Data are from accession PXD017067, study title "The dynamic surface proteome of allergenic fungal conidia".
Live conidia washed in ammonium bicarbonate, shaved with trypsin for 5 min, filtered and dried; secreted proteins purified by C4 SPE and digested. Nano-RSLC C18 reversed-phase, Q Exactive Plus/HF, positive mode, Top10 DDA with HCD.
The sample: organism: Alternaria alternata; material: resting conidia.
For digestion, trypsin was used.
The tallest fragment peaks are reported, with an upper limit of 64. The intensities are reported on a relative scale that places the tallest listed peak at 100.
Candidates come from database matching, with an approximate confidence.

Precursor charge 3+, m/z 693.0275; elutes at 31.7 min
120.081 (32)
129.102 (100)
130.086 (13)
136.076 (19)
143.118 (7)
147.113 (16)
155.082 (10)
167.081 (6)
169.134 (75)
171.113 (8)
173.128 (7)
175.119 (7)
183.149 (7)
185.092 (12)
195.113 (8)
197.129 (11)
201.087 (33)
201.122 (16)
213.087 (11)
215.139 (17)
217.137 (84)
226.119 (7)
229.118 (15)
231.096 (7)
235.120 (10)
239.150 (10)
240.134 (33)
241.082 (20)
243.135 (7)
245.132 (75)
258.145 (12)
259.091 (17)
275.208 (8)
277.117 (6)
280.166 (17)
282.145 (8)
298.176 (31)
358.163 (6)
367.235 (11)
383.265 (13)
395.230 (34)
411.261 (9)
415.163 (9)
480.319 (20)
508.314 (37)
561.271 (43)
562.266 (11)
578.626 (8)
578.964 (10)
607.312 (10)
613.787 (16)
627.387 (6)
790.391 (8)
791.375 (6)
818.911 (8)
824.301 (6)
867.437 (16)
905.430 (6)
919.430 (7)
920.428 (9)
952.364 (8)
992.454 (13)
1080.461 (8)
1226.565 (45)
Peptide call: LMVPPSLIPHSDEEEQKK [99%]
Modified residues: none
Precursor mass error: +2.2 ppm
Bond coverage: 9 of 17
Observed mass: 2076.061 Da
Annotated peaks:
129.102  y1-H2O+
130.086  y1-NH3+
147.113  y1+
217.137  a2+
245.132  b2+
258.145  y4-NH3++
275.208  y2+
280.166  int(PSL-H2O)
282.145  int(PPS)
298.176  int(PSL)
395.230  int(PPSL)
411.261  int(PSLI)
508.314  int(PPSLI)
578.626  y15+++
578.964  y15+++ isotope
613.787  y10++
790.391  y6+
818.911  y14++
867.437  y15++
905.430  y7+
992.454  y8+
1226.565  y10+